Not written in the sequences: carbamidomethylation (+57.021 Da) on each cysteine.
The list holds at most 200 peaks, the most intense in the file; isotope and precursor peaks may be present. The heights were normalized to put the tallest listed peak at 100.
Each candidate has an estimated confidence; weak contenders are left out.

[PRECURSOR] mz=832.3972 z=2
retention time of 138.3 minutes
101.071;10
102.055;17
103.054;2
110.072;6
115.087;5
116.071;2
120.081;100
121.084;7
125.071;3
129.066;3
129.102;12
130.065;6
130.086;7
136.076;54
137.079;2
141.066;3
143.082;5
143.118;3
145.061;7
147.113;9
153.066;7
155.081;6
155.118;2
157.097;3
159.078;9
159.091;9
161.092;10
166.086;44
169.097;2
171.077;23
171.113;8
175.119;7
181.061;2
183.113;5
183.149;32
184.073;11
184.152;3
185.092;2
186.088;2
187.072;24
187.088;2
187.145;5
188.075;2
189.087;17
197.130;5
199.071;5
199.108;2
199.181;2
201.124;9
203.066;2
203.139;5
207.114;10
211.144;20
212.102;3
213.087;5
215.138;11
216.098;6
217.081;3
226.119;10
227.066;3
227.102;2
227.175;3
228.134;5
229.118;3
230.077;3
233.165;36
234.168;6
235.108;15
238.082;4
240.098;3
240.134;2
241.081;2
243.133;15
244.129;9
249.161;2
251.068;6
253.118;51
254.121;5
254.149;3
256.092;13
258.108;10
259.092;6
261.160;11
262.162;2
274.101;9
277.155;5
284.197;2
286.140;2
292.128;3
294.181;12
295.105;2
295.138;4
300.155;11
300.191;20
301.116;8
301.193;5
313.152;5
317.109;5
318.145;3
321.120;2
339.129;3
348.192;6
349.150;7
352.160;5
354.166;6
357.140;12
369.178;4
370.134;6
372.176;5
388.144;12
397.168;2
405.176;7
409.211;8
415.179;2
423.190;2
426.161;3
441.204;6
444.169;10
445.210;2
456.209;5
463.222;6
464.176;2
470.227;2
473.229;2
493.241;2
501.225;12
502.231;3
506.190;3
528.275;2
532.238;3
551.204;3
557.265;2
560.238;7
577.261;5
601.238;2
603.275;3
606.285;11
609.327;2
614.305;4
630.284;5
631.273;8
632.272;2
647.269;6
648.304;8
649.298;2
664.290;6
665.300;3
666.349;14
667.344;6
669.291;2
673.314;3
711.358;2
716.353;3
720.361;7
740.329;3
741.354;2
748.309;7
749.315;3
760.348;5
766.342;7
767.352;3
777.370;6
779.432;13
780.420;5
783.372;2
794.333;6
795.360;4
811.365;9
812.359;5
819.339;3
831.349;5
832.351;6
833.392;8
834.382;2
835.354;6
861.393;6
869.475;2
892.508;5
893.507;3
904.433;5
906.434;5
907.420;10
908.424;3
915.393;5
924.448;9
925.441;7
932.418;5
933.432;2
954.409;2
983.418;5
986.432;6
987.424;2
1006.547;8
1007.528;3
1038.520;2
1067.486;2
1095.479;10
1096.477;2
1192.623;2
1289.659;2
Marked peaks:
166.086	y1 +F
253.118	y2 +S
354.166	y3 +T
261.160	b2 +FL
348.192	b3 +S
463.222	b4 +D
577.261	b5 +N
648.304	b6 +A
811.365	b7 +Y
924.448	b8 +L
235.108	y2-H2O
423.190	y4-H2O
445.210	b4-H2O
560.238	b5-NH3
630.284	b6-H2O
631.273	b6-NH3
794.333	b7-NH3
906.434	b8-H2O
907.420	b8-NH3
233.165	a2
783.372	a7
256.092	GES-H2O internal
274.101	GES internal
284.197	LLG internal
300.155	LGE internal
301.116	DNA internal
317.109	SDN internal
349.150	NAY internal
388.144	SDNA internal
464.176	DNAY internal
102.055	imm E
120.081	imm F
136.076	imm Y
121.084	imm F+i
137.079	imm Y+i
234.168	a2+i
254.121	y2+i
262.162	b2+i
632.272	b6-NH3+i
908.424	b8-NH3+i
Proposed peptides:
1. FLSDNAYLLGESTSF, 99%
Mods: none; Formula: C76H110N16O26; Calculated mass: 1662.7777 Da; Share of listed intensity explained: 37%; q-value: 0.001; Protein: PsbP C-terminal domain-containing protein (D9Q98_003781, A0A9D4YXG9); Position in protein: 141-155; Organism: Chlorella vulgaris

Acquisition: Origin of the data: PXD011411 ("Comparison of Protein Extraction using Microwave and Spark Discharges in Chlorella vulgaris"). The material is from Chlorella vulgaris. Conditions of this sample: material: whole cells; treatment: spark discharge; extract: pellet; time: directly processed. Peptides were produced with trypsin as the protease. Acquired on Q Exactive with HCD.